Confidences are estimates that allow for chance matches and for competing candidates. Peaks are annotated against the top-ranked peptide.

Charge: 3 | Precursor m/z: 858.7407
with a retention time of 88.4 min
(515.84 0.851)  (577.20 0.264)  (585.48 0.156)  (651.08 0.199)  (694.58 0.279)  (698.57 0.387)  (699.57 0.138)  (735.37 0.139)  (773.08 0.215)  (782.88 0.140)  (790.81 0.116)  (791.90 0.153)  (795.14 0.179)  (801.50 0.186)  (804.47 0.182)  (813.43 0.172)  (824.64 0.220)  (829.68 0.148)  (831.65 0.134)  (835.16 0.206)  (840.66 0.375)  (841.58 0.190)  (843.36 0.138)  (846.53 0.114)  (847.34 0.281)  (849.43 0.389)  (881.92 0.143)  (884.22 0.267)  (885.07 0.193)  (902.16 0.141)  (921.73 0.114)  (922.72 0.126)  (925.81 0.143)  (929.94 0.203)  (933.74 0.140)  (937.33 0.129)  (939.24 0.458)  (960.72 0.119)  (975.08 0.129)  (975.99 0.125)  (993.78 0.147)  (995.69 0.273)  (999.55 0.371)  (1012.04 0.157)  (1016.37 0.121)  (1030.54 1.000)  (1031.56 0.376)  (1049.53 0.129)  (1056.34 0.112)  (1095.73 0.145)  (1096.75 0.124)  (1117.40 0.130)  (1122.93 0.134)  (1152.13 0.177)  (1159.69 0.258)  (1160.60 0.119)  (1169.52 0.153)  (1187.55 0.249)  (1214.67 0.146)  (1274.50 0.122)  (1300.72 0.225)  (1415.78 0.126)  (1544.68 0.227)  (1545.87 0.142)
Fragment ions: y5+ 577.20 | y7+ +NL 804.47 | y9+ +PE 1030.54 | y9++ 515.84 | y10+ +E 1159.69 | y11+ +D 1274.50 | y12++ +L 694.58 | y14++ +TL 801.50 | y16++ +DC[Carbamidomethyl] 939.24 | y17++ +I 995.69 | y19++ +SL 1095.73 | y20++ +I 1152.13 | b7+ 698.57 | b8+ +D 813.43 | b11+ +C[Carbamidomethyl]TL 1187.55 | b12+ +L 1300.72 | b12++ 651.08 | b13+ +D 1415.78 | b14+ +E 1544.68 | b14++ 773.08 | b18++ 999.55 | b22++ 1214.67 | b6+ or b11-H2O++ 585.48 | b7+ 13C 699.57 | y9+ 13C 1031.56 | y10+ 13C 1160.60 | b14+ 13C 1545.87
Best candidate: N[Deamidated]GVISLIDC[Carbamidomethyl]TLLDEPENLDDEAK
Confidence in the match: high
Modified residues: deamidation on N1 and carbamidomethylation on C9 | Calculated monoisotopic mass: 2573.2054 Da | Precursor error: -2.0 ppm | Matched intensity: 55% | Backbone bonds with an ion: 13 of 22 | Protein match: Ras-specific guanine nucleotide-releasing factor 1 (Rasgrf1, P27671) | Protein positions: 519-541 | Species: Mus musculus | Precursor neutral mass: 2573.200 Da | Order taken from the database: N1-V3, S5-L6, T10-L11, P15-E16, N17-L18, D19-A22

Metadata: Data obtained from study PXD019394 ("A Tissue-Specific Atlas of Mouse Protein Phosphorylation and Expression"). Sample source (organism): Mus musculus. Conditions of this sample: run type: fraction series; material: brain; extract: whole proteome, in-gel tryptic digest; fraction: 4. Digestion of the proteins employed trypsin. Tandem mass spectra were obtained on LTQ Orbitrap by means of CID fragmentation. Fragment m/z values are accurate only to about 0.5.